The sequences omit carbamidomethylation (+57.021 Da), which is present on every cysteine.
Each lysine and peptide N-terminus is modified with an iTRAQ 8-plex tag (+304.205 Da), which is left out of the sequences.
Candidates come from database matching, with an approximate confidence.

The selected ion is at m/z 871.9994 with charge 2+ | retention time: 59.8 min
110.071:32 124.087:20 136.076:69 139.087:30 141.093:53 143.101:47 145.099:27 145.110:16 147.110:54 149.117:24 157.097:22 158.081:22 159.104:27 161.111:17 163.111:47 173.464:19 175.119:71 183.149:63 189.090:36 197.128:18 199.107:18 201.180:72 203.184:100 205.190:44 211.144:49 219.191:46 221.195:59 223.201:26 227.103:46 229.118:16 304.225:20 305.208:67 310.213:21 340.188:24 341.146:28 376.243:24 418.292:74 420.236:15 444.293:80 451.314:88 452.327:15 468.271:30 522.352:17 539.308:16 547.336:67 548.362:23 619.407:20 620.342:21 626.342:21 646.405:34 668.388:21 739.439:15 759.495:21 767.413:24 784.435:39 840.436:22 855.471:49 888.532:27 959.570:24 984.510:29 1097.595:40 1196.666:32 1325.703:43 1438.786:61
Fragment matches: 175.12: y1 +R | 444.29: y4 +VAV | 784.44: y7 +PQD | 855.47: y8 +A | 984.51: y9 +E | 1097.60: y10 +L | 1196.67: y11 +V | 1325.70: y12 +E | 418.29: b1 +L | 547.34: b2 +E | 646.41: b3 +V | 759.50: b4 +L | 888.53: b5 +E | 959.57: b6 +A | 767.41: y7-17 | 341.15: internal PQD
Candidate peptides: {"LEVLEAPQDVAVR": "99%"}
Mods: only the fixed ones
Elemental formula: C70[13C]7H131N20[15N]O24
Calculated mass: 1741.9881 Da
Error: -2.2 ppm
Matched intensity: 29%
Backbone bonds with an ion: 8 of 12
Residues the ladder does not order: P7-D9, V10-V12

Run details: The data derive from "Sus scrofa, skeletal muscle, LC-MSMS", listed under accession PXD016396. Organism(s): Sus scrofa domesticus. The sample: run type: fraction series; strain: Duroc x Landrace x Large White crossbred; material: longissimus dorsi skeletal muscle; multiplexed diets: control (1.31% lysine), lysine deficiency (0.83% lysine), lysine rescue, pooled reference; fraction: 12. Digested with trypsin. Measured on Orbitrap Fusion (HCD).